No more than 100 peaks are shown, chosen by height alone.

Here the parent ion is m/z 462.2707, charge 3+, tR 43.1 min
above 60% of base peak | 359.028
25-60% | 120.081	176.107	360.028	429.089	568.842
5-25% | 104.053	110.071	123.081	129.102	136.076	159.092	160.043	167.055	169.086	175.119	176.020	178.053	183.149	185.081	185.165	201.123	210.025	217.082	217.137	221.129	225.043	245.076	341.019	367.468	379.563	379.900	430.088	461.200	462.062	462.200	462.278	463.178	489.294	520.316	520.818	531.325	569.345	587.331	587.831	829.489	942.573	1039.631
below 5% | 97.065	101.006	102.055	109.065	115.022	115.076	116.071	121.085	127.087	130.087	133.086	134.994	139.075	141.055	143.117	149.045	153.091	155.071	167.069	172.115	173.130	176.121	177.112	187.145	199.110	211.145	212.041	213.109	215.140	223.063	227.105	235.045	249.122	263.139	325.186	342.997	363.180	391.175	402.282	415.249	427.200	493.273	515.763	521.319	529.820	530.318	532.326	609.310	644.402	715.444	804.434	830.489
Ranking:
1) FTPPLNAIEKVR (very high, 99%)
Backbone bonds with an ion: 9 of 11
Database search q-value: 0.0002
Precursor neutral mass: 1383.790 Da
Residues whose order the peaks leave open: F1-T2, K10-V11
What each peak is: 102.055 (Imm-E) | 120.081 (Imm-F) | 121.085 (Imm-F M+1) | 175.119 (y1) | 221.129 (a2) | 249.122 (b2) | 325.186 (PLN internal) | 379.563 (y10^3+) | 379.900 (y10^3+ M+1) | 402.282 (y3) | 415.249 (y7^2+) | 493.273 (PPLNA internal) | 520.316 (y9^2+) | 520.818 (y9^2+ M+1) | 521.319 (y9^2+ M+2) | 531.325 (y4) | 532.326 (y4 M+1) | 568.842 (y10^2+) | 569.345 (y10^2+ M+1) | 644.402 (y5) | 715.444 (y6) | 829.489 (y7) | 830.489 (y7 M+1) | 942.573 (y8) | 1039.631 (y9)

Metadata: The biological material was derived from Arabidopsis thaliana. Protease used: trypsin. Setup: Q Exactive, HCD.